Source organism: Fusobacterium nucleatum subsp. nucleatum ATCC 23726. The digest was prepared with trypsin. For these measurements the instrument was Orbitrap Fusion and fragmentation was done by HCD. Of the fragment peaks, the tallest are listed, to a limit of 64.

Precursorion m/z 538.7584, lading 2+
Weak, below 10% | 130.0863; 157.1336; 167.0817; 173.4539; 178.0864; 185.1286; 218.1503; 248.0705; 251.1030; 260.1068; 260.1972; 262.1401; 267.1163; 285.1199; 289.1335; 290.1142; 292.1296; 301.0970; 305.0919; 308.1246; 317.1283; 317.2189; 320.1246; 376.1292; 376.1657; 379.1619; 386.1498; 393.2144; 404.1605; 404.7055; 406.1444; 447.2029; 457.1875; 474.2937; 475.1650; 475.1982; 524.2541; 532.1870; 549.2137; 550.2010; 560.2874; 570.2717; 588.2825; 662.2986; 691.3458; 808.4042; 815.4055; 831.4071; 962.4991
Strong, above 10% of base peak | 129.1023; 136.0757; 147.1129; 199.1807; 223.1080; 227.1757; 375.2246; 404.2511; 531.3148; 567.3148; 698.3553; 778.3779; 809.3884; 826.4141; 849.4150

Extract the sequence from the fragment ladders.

Precursor m/z 538.7584 at 2+ works out to 1075.502 Da neutral mass.

y series, read from the C-terminus, beginning at water plus a proton (19.018):
y1 147.1129: +128.0951 = K
y2 260.1972: +113.0843 = L/I
y3 317.2189: +57.0217 = G
y4 404.2511: +87.0322 = S
y5 567.3148: +163.0637 = Y
y6 698.3553: +131.0405 = M
y7 826.4141: +128.0588 = Q
Delta mass, final y ion to intact peptide (MH+): 250.10 = a gap, perhaps S + Y

b ions in order from the N-terminus, measured from a proton (1.007):
b2 251.1030: +250.0957 = a gap, perhaps S + Y
b3 379.1619: +128.0589 = Q

So far the sequence reads (250.0957 Da)QMYSGLK, with masses in place of the unread parts. Each L may be isoleucine.

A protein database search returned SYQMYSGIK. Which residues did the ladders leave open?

SY accounts for the 250.0957 gap (calc. 250.095).
Peptide mass: 1075.501 Da (calculated).

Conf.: 0.99
Identified fragments: 147.1129 (y(1)), 260.1972 (y(2)), 317.2189 (y(3)), 404.2511 (y(4)), 567.3148 (y(5)), 698.3553 (y(6)), 826.4141 (y(7)), 251.1030 (b(2)), 379.1619 (b(3)), 129.1023 (y(1)-H2O), 130.0863 (y(1)-NH3), 808.4042 (y(7)-H2O), 809.3884 (y(7)-NH3), 404.7055 (y(7)-H2O++), 223.1080 (a(2)), 260.1068 (int. QM), 290.1142 (int. YSG-H2O), 292.1296 (int. YQ), 308.1246 (int. YSG), 136.0757 (imm(Y))
Another precursor seems to contribute: ILASC[Carbamidomethyl]GVLDK [z=2] - 227.1757 (b(2)), 262.1401 (y(2)), 375.2246 (y(3)), 474.2937 (y(4)), 531.3148 (y(5)), 691.3458 (y(6)), 778.3779 (y(7)), 849.4150 (y(8)), 962.4991 (y(9))